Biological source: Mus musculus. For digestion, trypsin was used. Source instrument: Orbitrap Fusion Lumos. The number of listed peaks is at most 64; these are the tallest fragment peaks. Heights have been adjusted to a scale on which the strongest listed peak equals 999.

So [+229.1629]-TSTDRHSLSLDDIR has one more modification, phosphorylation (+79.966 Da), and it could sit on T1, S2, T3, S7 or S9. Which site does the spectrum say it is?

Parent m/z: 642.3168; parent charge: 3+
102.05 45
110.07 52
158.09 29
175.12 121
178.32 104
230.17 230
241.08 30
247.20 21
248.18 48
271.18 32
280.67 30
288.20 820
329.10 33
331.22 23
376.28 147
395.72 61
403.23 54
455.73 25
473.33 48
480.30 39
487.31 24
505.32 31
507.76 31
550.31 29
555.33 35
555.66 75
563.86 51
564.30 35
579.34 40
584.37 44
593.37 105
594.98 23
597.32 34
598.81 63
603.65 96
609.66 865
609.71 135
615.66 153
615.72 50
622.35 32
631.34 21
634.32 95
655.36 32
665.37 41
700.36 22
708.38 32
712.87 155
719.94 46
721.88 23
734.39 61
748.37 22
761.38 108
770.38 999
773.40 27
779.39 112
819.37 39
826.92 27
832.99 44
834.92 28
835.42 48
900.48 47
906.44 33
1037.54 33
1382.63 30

The modification lies on S9, hence [+229.1629]-TSTDRHSLS[+79.9663]LDDIR. Ion(s) b7 2+ at 507.76 and b8 2+ at 564.30: match for S9, no match for S7. S9 fits b5 2+ at 395.72, b8 2+ at 564.30 and b4 at 634.32; the alternative, T3, fails to. ion(s): b5 2+ at 395.72, b8 2+ at 564.30 and b4 at 634.32 | fits: S9 | does not fit: S2.

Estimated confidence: almost certain, 99%
Fragment assignments: 175.12 -> y1; 288.20 -> y2; 403.23 -> y3; 631.34 -> y5; 331.22 -> b1; 634.32 -> b4; 395.72 -> b5 2+; 507.76 -> b7 2+; 564.30 -> b8 2+; 819.37 -> b12 2+; 158.09 -> y1-NH3; 271.18 -> y2-NH3; 700.36 -> y6-H3PO4; 900.48 -> y8-H3PO4; 1037.54 -> y9-H3PO4; 597.32 -> y10-H3PO4 2+; 773.40 -> b5-NH3; 455.73 -> b6-NH3 2+; 598.81 -> b9-H3PO4 2+; 655.36 -> b10-H3PO4 2+; 712.87 -> b11-H3PO4 2+; 770.38 -> b12-H3PO4 2+; 826.92 -> b13-H3PO4 2+; 609.66 -> p-H3PO4 3+; 110.07 -> immonium H; 230.17 -> cleaved tag